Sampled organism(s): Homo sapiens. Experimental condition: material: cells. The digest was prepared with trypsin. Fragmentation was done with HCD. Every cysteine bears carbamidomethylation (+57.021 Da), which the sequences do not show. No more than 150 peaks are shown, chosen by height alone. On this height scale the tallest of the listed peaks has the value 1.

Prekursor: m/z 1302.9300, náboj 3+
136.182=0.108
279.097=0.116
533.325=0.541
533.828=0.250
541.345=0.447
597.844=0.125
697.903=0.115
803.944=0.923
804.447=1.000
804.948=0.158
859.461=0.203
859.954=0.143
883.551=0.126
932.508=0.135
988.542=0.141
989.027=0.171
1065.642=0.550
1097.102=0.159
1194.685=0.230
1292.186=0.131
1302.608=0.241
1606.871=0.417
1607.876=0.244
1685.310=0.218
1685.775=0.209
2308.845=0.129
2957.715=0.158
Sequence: YDEEGGGEEDQDYDLSQLQQPDTVEPDAIKPVGIR isolated at M+1
Conf.: uncertain
Competing matches: YDEEGGGEEDQDYDLSQLQQ(deam)PDTVEPDAIKPVGIR [outside chance]; YDEEGGGEEDQDYDLSQ(deam)LQQPDTVEPDAIKPVGIR [outside chance]
Precursor neutral mass: 3905.768 Da (M+1 peak)
Matched peaks under the best match:
541.35	y5
1065.64	y10
533.33	y10(2+)
1194.69	y11 +E
597.84	y11(2+)
697.90	y13(2+) +TV
1606.87	y15 +PD
803.94	y15(2+)
988.54	y18(2+) +LQQ
1685.31	y31(2+)
279.10	b2 +YD
859.46	y16-17(2+)
533.83	y10(2+) isotope
804.45	y15(2+) isotope
804.95	y15(2+) 2nd isotope
1607.88	y15 isotope